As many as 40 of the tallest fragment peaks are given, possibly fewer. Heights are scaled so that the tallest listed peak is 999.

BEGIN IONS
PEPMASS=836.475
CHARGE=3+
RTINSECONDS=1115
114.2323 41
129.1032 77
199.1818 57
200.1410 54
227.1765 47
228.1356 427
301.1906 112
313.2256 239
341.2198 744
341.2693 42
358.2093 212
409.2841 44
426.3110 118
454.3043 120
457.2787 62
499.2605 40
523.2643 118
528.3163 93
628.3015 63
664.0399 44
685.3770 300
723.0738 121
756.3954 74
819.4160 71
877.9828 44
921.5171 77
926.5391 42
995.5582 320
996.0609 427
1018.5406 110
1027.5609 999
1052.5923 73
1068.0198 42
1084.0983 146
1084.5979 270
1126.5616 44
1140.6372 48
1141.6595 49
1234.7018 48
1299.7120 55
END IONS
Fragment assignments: 301.1906 (y3) | 358.2093 (y4) | 457.2787 (y5) | 528.3163 (y6) | 926.5391 (y10) | 921.5171 (y18++) | 1027.5609 (y20++) | 1084.0983 (y21++) | 1140.6372 (y22++) | 228.1356 (b3) | 341.2198 (b4) | 454.3043 (b5) | 129.1032 (y1-H2O) | 995.5582 (y20-CH4SO++) | 1018.5406 (y20-H2O++) | 200.1410 (a3) | 313.2256 (a4) | 426.3110 (a5) | 199.1818 (II-CO internal) | 227.1765 (II internal) | 996.0609 (y20-CH4SO++ isotope) | 1084.5979 (y21++ isotope)
Rank 1: GGIIIPDSAKEKPM(ox)KGEVIAVGPGK [probable]
Elemental formula: C111H191N29O34S
Intensity explained: 79%

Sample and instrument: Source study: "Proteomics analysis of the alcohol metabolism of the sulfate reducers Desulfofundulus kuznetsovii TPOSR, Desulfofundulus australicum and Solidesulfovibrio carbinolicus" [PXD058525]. The sample: material: cells; genotype: wild type; treatment: electron donor: ethanol; dose: 20 mM; medium: sulfate basal medium with cobalt and vitamin B12; time: mid-exponential phase. The sample was digested using trypsin. Instrument = Orbitrap Exploris 480; fragmentation = HCD.